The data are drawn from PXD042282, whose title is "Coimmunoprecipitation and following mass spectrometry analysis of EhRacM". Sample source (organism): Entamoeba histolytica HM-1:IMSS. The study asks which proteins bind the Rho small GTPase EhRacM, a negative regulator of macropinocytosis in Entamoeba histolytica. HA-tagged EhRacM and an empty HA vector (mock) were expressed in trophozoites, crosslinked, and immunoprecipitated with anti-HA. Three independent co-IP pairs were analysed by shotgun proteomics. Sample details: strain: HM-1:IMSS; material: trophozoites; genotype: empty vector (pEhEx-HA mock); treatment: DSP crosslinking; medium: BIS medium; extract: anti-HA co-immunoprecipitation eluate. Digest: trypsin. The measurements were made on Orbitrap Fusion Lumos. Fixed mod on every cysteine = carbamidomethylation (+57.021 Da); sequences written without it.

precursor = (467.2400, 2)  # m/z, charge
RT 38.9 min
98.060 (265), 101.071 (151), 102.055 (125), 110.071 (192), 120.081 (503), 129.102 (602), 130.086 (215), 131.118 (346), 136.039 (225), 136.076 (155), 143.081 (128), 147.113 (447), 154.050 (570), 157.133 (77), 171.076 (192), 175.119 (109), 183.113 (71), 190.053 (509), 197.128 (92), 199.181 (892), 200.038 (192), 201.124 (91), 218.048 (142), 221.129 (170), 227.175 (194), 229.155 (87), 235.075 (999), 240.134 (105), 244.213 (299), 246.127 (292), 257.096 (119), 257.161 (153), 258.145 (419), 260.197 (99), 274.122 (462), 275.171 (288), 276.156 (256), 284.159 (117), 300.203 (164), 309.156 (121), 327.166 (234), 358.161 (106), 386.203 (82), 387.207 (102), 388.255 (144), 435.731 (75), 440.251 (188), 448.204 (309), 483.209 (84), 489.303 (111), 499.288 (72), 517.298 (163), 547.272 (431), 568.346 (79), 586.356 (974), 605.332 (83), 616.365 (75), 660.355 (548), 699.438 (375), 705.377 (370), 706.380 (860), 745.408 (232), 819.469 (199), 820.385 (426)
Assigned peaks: 129.102 (y1-H2O+); 660.355 (y6+); 274.122 (b2+); 147.113 (y1+); 547.272 (y5+); 820.385 (y7+); 258.145 (y2-H2O+); 448.204 (y4+); 246.127 (a2+); 276.156 (y2+); 130.086 (y1-NH3+); 102.055 (E immonium); 387.207 (b3+)
Proposed sequence: ICIVGDEK (0.99)
Molecular formula: C39H68N10O14S | Calculated mass: 932.4637 Da | Bond coverage: 6 of 7 | Source protein: Rab family GTPase (EHI_118920, A0A8U0WPH7) | Position in protein: 9-16 | Observed mass: 932.465 Da
Probable second peptide in the scan: SM[Oxidation]IPTQLK (2+, m/z 467.26): 235.075 (b2+); 260.197 (y2+); 388.255 (y3+); 489.303 (y4+); 586.356 (y5+); 699.438 (y6+)